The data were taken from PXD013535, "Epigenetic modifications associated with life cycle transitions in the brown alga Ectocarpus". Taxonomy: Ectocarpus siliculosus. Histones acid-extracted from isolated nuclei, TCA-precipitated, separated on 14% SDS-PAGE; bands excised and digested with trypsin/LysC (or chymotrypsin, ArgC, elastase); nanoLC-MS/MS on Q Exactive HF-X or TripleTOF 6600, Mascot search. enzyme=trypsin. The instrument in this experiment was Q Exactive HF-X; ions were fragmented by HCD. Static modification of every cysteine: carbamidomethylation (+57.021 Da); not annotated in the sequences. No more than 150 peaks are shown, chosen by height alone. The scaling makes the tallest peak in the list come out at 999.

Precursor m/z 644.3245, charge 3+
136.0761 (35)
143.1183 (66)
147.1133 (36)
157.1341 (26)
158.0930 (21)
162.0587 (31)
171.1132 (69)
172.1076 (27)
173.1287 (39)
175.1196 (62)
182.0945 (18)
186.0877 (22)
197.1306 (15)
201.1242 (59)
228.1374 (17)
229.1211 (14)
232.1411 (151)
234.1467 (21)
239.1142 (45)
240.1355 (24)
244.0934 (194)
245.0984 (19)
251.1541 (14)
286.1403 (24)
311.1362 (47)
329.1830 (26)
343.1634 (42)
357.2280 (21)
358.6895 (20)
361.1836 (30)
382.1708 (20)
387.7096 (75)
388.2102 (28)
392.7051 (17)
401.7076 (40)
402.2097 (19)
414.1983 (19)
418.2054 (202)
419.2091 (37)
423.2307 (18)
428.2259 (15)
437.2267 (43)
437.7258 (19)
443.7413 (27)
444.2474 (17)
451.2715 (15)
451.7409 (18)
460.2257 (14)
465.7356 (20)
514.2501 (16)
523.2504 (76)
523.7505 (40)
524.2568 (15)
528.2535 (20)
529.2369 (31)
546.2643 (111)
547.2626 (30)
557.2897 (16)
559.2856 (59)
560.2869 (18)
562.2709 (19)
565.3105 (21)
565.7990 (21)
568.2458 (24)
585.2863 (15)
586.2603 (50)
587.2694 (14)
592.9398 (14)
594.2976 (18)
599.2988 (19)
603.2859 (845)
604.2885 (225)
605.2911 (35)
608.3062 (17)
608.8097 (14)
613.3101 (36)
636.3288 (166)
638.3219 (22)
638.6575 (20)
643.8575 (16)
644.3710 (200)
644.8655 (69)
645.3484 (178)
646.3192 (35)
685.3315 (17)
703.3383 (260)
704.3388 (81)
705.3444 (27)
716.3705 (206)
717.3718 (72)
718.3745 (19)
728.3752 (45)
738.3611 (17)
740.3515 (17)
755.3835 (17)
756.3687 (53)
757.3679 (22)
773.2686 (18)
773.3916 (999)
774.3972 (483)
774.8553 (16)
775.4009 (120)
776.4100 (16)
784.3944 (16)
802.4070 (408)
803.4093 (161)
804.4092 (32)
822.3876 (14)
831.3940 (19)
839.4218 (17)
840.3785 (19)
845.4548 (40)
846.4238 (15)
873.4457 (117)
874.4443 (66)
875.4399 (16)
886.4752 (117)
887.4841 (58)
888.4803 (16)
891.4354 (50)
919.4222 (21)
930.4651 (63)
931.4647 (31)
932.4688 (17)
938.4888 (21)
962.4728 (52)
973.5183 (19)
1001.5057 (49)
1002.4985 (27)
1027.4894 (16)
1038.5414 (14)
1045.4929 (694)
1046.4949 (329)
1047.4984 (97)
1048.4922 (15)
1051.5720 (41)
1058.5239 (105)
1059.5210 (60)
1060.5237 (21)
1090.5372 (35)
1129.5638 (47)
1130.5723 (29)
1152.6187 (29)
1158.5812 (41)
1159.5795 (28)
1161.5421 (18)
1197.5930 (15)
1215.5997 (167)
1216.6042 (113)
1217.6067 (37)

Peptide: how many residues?
It contains 20 residues.

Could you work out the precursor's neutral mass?
1929.952 Da, calculated as (m/z − 1.00728) × 3.

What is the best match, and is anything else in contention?
1. SIRSDSGVAGDIGLGQGEGR [0.99]

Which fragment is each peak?
773.39 (y8), 603.29 (y6), 1045.49 (b11), 774.40 (y8 isotope), 802.41 (b8), 1046.49 (b11 isotope), 703.34 (b7), 604.29 (y6 isotope), 716.37 (y7), 418.21 (y4), 244.09 (int. AGD), 1215.60 (b13), 803.41 (b8 isotope), 232.14 (y2), 775.40 (y8 2nd isotope), 886.48 (y9), 873.45 (b9), 1216.60 (b13 isotope), 546.26 (y5), 1058.52 (y11), 1047.50 (b11 2nd isotope), 704.34 (b7 isotope), 523.25 (b11++), 717.37 (y7 isotope), 171.11 (int. VA), 143.12 (int. VA-CO), 874.44 (b9 isotope), 930.47 (b10), 175.12 (y1), 1059.52 (y11 isotope), 201.12 (b2), 559.29 (b5), 887.48 (y9 isotope), 756.37 (y8-NH3), 586.26 (y6-NH3), 1001.51 (y10), 1129.56 (y12), 437.23 (b9++), 343.16 (int. VAGD), 1158.58 (b12), 845.45 (a9), 401.71 (b8++), 523.75 (b11++ isotope), 173.13 (a2), 419.21 (y4 isotope), 1217.61 (b13 2nd isotope), 605.29 (y6 2nd isotope), 646.32 (b6), 804.41 (b8 2nd isotope), 529.24 (y5-NH3), 931.46 (b10 isotope), 547.26 (y5 isotope), 361.18 (y3), 1130.57 (y12 isotope), 1159.58 (b12 isotope), 705.34 (b7 2nd isotope), 443.74 (y9++), 286.14 (int. GDI), 186.09 (int. GQ), 638.32 (precursor-H2O+++), 757.37 (y8-NH3 isotope), 158.09 (y1-NH3), 1060.52 (y11 2nd isotope), 357.23 (b3), 358.69 (y7++), 465.74 (b10++), 638.66 (precursor-H2O+++ isotope), 528.25 (y5-H2O), 245.10 (int. AGD isotope), 599.30 (b13-H2O++), 437.73 (b9++ isotope), 718.37 (y7 2nd isotope), 402.21 (b8++ isotope), 560.29 (b5 isotope), 608.31 (b13++), 444.25 (y9++ isotope), 392.71 (b8-H2O++), 685.33 (b7-H2O), 755.38 (y8-H2O), 932.47 (b10 2nd isotope), 888.48 (y9 2nd isotope), 514.25 (b11-H2O++), 875.44 (b9 2nd isotope), 1027.49 (b11-H2O), 784.39 (b8-H2O), 776.41 (y8 3rd isotope), 524.26 (b11++ 2nd isotope), 1197.59 (b13-H2O), 608.81 (b13++ isotope), 229.12 (int. DI)
Probably co-isolated: QAQAYYNIYR, charge 2, m/z 645.32; its peaks: 565.31 (y4), 728.38 (y5), 891.44 (y6), 962.47 (y7), 1090.54 (y8)